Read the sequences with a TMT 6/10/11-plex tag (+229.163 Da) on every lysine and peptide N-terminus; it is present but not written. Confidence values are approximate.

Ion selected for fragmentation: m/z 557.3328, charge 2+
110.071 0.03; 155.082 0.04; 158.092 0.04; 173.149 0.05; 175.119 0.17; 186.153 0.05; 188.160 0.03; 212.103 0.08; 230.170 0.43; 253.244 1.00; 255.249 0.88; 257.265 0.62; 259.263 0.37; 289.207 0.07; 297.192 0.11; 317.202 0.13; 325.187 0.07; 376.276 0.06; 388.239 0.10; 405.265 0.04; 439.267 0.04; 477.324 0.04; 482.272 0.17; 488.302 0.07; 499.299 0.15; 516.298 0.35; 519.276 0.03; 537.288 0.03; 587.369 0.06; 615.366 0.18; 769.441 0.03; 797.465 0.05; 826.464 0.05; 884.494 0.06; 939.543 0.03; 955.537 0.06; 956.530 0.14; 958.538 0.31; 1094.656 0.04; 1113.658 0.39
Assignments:
175.119,y1
499.299,y5
797.465,y8
317.202,b1
388.239,b2
516.298,b3
615.366,b4
769.441,b6
826.464,b7
939.543,b8
158.092,y1-NH3
482.272,y5-NH3
289.207,a1
488.302,a3
587.369,a4
1113.658,prec
212.103,internal PGG
325.187,internal QVP
230.170,whole tag
Ranking: {"SAQVPGGIR": "99%"}
Theoretical neutral mass: 1112.6505 Da
Mass error: +0.5 ppm
Matched intensity: 39%
Cleavages seen: 7 of 8
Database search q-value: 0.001
Protein match: Serine hydroxymethyltransferase (KIW84_015154, A0A9D5H0J0)
Position in protein: 431-439
Precursor neutral mass: 1112.651 Da
Order not shown by the fragments: P5-G6

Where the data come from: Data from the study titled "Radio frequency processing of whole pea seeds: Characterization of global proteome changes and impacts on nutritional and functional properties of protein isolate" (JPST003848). Taxonomy: Lathyrus oleraceus subsp. oleraceus. Sample conditions: material: seed protein isolate. Proteolytic enzyme: trypsin. Instrument = Q Exactive.